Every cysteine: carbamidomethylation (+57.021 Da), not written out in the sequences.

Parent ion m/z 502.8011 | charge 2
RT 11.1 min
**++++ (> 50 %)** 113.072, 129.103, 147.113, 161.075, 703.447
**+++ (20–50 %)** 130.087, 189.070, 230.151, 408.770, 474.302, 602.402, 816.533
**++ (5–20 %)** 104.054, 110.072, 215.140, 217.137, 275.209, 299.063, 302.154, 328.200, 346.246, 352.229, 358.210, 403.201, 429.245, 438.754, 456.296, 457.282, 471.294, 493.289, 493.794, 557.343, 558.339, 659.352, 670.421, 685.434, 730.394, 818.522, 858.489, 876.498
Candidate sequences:
* GMITKQAKK [99%]
Mods: none
Mass error: +2.8 ppm
Intensity explained: 83%
Cleavages seen: 7 of 8
Source protein: Serine/threonine-protein phosphatase PP1-gamma catalytic subunit (PPP1CC, P36873)
Stretches of unproven order: G1-M2
Fragment matches: 104.054 immonium M, 129.103 y1-H2O, 130.087 y1-NH3, 147.113 y1, 161.075 a2, 189.070 b2, 215.140 int IT, 230.151 int TK, 275.209 y2, 302.154 b3, 328.200 int KQA, 346.246 y3, 352.229 y6²⁺, 358.210 int TKQ, 403.201 b4, 408.770 y7²⁺, 429.245 int TKQA, 456.296 y4-H2O, 457.282 y4-NH3, 471.294 int ITKQ, 474.302 y4, 493.794 precursor-H2O²⁺, 602.402 y5, 659.352 b6, 685.434 y6-H2O, 703.447 y6, 730.394 b7, 816.533 y7, 858.489 b8

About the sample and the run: Species sampled: Homo sapiens. Sample details: material: cells; extract: HLA class I bound peptides (immunoprecipitation); method: Q Exactive. Acquired with HCD fragmentation.